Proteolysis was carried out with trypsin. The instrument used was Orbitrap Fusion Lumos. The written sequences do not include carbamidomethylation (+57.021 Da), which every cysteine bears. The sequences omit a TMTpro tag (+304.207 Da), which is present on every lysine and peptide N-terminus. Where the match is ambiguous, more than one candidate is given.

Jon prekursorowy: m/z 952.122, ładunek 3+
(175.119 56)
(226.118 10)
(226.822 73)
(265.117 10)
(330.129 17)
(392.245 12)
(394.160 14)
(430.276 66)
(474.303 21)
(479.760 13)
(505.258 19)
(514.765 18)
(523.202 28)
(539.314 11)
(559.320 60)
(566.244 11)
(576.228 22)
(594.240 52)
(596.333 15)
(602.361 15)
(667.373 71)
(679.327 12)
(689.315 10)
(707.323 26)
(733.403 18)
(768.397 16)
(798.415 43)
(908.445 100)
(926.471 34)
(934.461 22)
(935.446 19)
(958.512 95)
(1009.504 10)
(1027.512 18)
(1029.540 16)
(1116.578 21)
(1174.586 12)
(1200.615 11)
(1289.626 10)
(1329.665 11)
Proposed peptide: SFGAMQTFNSSEM(ox)SAPQMQSVLR - 0.99
Explained intensity: 44% | Cleavages seen: 15 of 22 | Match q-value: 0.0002
Peak assignments: 958.51 = y8, 667.37 = b4, 175.12 = y1, 798.42 = b5, 926.47 = b6, 1116.58 = y10, 474.30 = y4, 733.40 = y6, 1027.51 = b7, 1029.54 = y9, 602.36 = y5, 596.33 = b3, 479.76 = y8^2, 1174.59 = b8, 392.25 = b1, 539.31 = b2, 226.12 = int. PQ, 1009.50 = b7-H2O